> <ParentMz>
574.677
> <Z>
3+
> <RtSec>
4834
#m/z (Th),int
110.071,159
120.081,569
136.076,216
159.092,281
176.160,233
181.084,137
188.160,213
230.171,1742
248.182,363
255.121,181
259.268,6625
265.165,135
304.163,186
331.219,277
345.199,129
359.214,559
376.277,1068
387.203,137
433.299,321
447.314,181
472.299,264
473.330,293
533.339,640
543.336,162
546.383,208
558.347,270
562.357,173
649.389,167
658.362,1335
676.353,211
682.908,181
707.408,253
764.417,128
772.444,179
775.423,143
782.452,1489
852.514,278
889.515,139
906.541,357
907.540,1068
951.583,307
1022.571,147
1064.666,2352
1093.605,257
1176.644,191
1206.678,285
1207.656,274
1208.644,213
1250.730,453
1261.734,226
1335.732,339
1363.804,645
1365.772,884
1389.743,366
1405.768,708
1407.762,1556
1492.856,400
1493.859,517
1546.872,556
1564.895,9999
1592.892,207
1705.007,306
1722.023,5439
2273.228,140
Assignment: unassigned

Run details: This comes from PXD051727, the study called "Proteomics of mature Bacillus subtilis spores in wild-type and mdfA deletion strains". The material is from Bacillus subtilis PY79. Conditions of this sample: strain: PY79; material: mature spores; extract: high pH reversed-phase peptide fraction; fraction: 5. The digesting enzyme was trypsin. Data were collected on Orbitrap Fusion.